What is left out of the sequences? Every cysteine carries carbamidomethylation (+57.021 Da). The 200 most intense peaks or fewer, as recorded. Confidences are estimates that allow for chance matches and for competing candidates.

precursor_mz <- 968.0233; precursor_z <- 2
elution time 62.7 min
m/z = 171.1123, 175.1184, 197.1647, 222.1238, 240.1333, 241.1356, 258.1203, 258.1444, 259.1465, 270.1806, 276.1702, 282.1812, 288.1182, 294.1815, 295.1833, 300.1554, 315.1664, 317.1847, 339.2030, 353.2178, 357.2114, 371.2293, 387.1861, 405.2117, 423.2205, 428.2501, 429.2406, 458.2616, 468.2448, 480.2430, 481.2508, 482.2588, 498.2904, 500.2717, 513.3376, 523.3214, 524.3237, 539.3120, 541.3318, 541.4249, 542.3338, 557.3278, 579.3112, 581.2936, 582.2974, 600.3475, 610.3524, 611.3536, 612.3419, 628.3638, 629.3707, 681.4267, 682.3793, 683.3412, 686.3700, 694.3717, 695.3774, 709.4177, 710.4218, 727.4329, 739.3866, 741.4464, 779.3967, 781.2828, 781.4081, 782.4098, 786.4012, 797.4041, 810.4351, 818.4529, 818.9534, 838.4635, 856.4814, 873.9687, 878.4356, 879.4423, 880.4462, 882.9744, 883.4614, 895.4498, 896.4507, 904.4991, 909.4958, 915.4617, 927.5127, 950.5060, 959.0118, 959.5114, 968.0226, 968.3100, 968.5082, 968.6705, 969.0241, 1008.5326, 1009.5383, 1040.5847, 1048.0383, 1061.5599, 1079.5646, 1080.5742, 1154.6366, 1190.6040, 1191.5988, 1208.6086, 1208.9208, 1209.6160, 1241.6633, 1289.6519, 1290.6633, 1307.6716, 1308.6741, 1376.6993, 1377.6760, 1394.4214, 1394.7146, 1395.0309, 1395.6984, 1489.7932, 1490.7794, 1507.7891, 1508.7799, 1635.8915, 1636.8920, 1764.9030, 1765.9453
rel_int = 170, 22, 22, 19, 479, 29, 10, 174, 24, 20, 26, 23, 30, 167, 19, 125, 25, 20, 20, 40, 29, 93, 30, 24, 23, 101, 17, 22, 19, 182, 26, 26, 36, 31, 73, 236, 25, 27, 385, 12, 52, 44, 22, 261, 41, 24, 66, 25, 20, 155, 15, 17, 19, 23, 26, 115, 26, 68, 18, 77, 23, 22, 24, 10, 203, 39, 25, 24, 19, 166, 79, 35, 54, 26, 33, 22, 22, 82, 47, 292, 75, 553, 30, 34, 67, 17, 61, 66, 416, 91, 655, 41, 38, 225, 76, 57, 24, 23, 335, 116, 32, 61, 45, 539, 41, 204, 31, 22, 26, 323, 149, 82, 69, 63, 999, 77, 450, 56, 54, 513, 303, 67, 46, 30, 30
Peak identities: 1394.7146 y(13), 1208.6086 y(11), 1507.7891 y(14), 240.1333 internal EK-H2O, 968.0226 precursor++, 541.3318 b(5), 1079.5646 y(10), 1307.6716 y(12), 1508.7799 y(14) 13C, 895.4498 y(8), 581.2936 y(5), 523.3214 b(5)-H2O, 1008.5326 y(9), 1209.6160 y(11) 13C, 781.4081 y(7), 480.2430 y(4), 258.1444 internal EK, 171.1123 b(2), 294.1815 y(2), 818.4529 y(15)++, 628.3638 b(6), 1308.6741 y(12) 13C, 300.1554 b(3), 1080.5742 y(10) 13C, 694.3717 y(6), 428.2501 b(4), 371.2293 internal EKL, 1376.6993 y(13)-H2O, 882.9744 y(16)++, 818.9534 y(15)++ 13C, 727.4329 b(7), 1009.5383 y(9) 13C, 896.4507 y(8) 13C, 513.3376 a(5), 1377.6760 y(13)-NH3, 709.4177 b(7)-H2O, 1635.8915 y(15), 927.5127 b(9), 959.5114 precursor-H2O++ 13C, 610.3524 b(6)-H2O, 1190.6040 y(11)-H2O, 959.0118 precursor-H2O++, 1040.5847 b(10), 1489.7932 y(14)-H2O, 856.4814 b(8), 542.3338 b(5) 13C, 1636.8920 y(15) 13C, 1191.5988 y(11)-H2O 13C, 582.2974 y(5) 13C, 353.2178 internal EKL-H2O, 782.4098 y(7) 13C, 838.4635 b(8)-H2O, 878.4356 y(8)-NH3, 1154.6366 b(11), 1241.6633 b(12), 909.4958 b(9)-H2O, 1764.9030 y(16), 288.1182 internal TGE, 387.1861 internal SVEA, 241.1356 internal EK-H2O 13C, 357.2114 internal VEK, 276.1702 y(2)-H2O, 873.9687 y(16)-H2O++, 695.3774 y(6) 13C, 1290.6633 y(12)-NH3, 481.2508 y(4) 13C, 524.3237 b(5)-H2O 13C, 611.3536 b(6)-H2O 13C, 315.1664 internal LNS, 405.2117 y(3)-H2O, 259.1465 internal EK 13C, 423.2205 y(3), 1061.5599 y(10)-H2O, 880.4462 y(8)-NH3 13C2, 458.2616 internal EKLS, 879.4423 y(8)-NH3 13C, 1289.6519 y(12)-H2O, 339.2030 internal VEK-H2O, 612.3419 b(12)-H2O++, 295.1833 y(2) 13C, 710.4218 b(7)-H2O 13C, 629.3707 b(6) 13C
Proposed peptide: AVEKLSVEALNSLTGEFK - 99%
Molecular formula: C86H143N21O29
Precursor mass error: -2.1 ppm
Explained intensity: 77%
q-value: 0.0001
From protein: Creatine kinase M-type (Ckm, P07310)
Location: 153-170
Species: Mus musculus
Order taken from the database: A1-V2, F17-K18

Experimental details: The sample was prepared from Mus musculus. Experimental condition: material: tibialis anterior muscle (pooled); extract: diGly (K-ε-GG) ubiquitin remnant peptide enrichment. The enzyme used for digestion was trypsin. Instrument used: Orbitrap Fusion Lumos. Fragmentation used: HCD.